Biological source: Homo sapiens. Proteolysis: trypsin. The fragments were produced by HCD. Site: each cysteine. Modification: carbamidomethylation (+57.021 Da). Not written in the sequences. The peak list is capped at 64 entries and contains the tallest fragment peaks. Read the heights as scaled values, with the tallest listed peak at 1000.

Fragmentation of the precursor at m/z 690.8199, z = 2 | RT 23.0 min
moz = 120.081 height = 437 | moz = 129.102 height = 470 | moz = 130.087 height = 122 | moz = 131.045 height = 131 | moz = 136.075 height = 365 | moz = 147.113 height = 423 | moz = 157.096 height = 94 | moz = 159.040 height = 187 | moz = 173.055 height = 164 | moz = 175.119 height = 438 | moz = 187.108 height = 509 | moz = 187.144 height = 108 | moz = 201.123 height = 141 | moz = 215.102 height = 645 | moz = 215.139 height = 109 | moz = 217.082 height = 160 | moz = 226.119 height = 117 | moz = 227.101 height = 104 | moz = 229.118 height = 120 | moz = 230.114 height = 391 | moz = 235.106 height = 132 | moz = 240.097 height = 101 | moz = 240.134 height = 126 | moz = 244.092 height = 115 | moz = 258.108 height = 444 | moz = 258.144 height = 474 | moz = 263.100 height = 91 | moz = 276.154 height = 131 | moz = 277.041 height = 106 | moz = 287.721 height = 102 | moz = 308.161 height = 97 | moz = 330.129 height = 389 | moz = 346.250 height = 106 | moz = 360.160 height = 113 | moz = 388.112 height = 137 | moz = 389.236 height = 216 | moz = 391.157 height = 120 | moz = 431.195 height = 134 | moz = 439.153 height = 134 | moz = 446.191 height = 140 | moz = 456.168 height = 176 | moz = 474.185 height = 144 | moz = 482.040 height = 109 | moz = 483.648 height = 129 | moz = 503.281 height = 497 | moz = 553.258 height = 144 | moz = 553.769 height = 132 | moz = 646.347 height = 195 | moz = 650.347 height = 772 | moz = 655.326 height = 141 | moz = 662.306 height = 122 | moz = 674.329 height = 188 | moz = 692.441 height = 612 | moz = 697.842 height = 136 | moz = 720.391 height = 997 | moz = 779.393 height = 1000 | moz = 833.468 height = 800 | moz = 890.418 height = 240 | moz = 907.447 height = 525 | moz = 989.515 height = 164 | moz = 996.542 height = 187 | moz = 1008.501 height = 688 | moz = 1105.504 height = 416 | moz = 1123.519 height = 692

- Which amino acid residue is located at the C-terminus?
  Lysine (K)

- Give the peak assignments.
  147.113,y1
276.154,y2
389.236,y3
503.281,y4
650.347,y5
779.393,y6
907.447,y7
1008.501,y8
1123.519,y9
159.040,b1
258.108,b2
474.185,b4
129.102,y1-H2O
130.087,y1-NH3
258.144,y2-H2O
890.418,y7-NH3
1105.504,y9-H2O
553.258,y9-H2O++
240.097,b2-H2O
456.168,b4-H2O
131.045,a1
230.114,a2
187.108,internal VD-CO
215.102,internal VD
217.082,internal DT
391.157,internal EFN
120.081,imm. F

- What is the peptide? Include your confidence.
  - (carb)-DVDTQEFNLEK, probability 0.99

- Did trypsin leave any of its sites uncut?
  None were missed.